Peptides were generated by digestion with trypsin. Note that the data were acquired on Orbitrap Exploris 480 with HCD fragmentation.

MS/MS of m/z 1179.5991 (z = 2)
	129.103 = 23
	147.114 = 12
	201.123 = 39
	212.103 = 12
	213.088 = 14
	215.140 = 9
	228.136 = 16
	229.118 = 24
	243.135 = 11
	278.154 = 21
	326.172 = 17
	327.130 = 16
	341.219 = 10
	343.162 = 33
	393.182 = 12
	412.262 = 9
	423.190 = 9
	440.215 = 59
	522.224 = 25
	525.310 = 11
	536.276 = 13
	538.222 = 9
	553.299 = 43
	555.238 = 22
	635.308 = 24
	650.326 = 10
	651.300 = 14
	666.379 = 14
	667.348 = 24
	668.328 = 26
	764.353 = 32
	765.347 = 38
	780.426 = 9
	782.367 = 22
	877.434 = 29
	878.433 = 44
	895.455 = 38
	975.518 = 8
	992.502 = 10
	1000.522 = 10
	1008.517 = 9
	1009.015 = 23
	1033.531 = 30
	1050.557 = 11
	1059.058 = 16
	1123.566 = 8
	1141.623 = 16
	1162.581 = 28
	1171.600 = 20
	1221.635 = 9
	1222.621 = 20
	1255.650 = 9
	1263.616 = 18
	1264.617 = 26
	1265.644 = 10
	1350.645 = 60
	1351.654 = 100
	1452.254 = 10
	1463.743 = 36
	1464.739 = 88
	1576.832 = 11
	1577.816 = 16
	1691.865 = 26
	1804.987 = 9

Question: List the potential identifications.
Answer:
#1 DINPDLNIISTEGVLEIEDMK	99%

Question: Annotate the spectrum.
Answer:
y1 147.114
y2 278.154
y3 393.182
y4 522.224
y5 635.308
y6 764.353
y7 877.434
y9 1033.531
y10 1162.581
y11 1263.616
y12 1350.645
y13 1463.743
y14 1576.832
b2 229.118
b3 343.162
b4 440.215
b5 555.238
b6 668.328
b7 782.367
b8 895.455
y1-H2O 129.103
b4-NH3 423.190
b5-NH3 538.222
b6-H2O 650.326
b6-NH3 651.300
b7-NH3 765.347
b8-NH3 878.433
b14-NH3 1464.739
b15-NH3 1577.816
a2 201.123
int. NP 212.103
int. PD 213.088
int. LE-CO 215.140
int. IN 228.136
int. LE 243.135
int. PDL 326.172
int. NPD 327.130
int. LNI 341.219
int. PDLNI 553.299
int. PDLNII 666.379
y11 M+1 1264.617

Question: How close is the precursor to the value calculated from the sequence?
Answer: With a calculated m/z of 1179.5909, the error comes to +7.0 ppm.